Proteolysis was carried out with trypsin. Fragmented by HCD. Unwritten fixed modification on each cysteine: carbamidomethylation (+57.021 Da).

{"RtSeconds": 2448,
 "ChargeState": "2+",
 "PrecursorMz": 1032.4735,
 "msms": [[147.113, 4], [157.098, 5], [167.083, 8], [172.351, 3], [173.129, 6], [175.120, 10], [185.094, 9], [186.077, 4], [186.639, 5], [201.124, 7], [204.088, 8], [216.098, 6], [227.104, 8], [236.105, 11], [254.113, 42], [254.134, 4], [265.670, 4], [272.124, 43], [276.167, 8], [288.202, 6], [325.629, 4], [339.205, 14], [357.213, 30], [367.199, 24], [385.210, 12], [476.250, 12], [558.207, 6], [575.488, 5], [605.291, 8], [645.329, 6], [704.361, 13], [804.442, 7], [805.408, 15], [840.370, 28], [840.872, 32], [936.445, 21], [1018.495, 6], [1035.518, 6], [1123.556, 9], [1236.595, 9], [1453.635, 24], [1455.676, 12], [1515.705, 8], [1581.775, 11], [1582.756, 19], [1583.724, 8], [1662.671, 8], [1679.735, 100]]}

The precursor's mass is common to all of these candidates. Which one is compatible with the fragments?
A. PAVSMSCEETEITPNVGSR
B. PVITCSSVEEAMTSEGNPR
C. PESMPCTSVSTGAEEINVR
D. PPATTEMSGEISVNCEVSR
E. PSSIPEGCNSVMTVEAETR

E (PSSIPEGCNSVMTVEAETR). Match counts for b and y ions: 1 for A, 1 for B, 2 for C, 2 for D and 15 for E.

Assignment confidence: 0.99
Marked peaks: {"157.098": "a2", "167.083": "b2-H2O", "173.129": "int. SI-CO", "175.120": "y1", "185.094": "b2", "201.124": "int. SI", "227.104": "int. PE", "254.113": "b3-H2O", "272.124": "b3", "276.167": "y2", "357.213": "a4", "367.199": "b4-H2O", "385.210": "b4", "476.250": "y4", "605.291": "y5", "704.361": "y6", "805.408": "y7", "840.370": "y15²⁺", "840.872": "y15²⁺ iso1", "936.445": "y8", "1018.495": "y9-NH3", "1035.518": "y9", "1236.595": "y11", "1453.635": "y13", "1679.735": "y15"}